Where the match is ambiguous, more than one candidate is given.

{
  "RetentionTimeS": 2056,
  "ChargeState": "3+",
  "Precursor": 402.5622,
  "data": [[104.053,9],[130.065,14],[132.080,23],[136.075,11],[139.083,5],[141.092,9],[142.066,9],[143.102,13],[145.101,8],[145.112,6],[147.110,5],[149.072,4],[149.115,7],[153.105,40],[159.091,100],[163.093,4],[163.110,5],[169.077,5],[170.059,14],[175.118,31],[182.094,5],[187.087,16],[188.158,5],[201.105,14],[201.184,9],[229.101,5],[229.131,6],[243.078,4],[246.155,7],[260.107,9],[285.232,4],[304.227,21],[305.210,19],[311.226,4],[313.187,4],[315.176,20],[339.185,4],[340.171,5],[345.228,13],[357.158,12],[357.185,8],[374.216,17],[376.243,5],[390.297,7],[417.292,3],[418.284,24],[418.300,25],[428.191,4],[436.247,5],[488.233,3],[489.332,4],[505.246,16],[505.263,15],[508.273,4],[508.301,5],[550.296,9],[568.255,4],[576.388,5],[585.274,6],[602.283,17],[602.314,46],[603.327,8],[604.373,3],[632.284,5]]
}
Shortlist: {"(+304.21)-LWPMQAR": "99%"}
Modifications: an iTRAQ 8-plex tag on the N-terminus
Molecular formula: C48[13C]7H88N15[15N]O12S
Theoretical neutral mass: 1204.6694 Da
Mass error: -3.8 ppm
Explained intensity: 40%
Bond coverage: 6 of 6
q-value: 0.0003
Protein match: Ubiquitin carboxyl-terminal hydrolase 7 (USP7, A0ABI7WNU8)
Residues: 627-633
Matched peaks:
ion	m/z
y1	175.12
y2	246.16
y3	374.22
y4	505.26
y5	602.31
b1	418.30
b2	604.37
y2-NH3	229.13
y3-NH3	357.19
y4-NH3	488.23
y5-NH3	585.27
a1	390.30
a2	576.39
internal-PMQ	357.16
imm. M	104.05
imm. W	159.09

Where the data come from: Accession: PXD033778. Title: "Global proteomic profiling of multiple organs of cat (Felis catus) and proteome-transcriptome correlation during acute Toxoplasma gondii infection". The analysed material came from Felis catus. Sample details: time: 7 days post-infection. Proteolytic enzyme: trypsin. The instrument was TripleTOF 5600.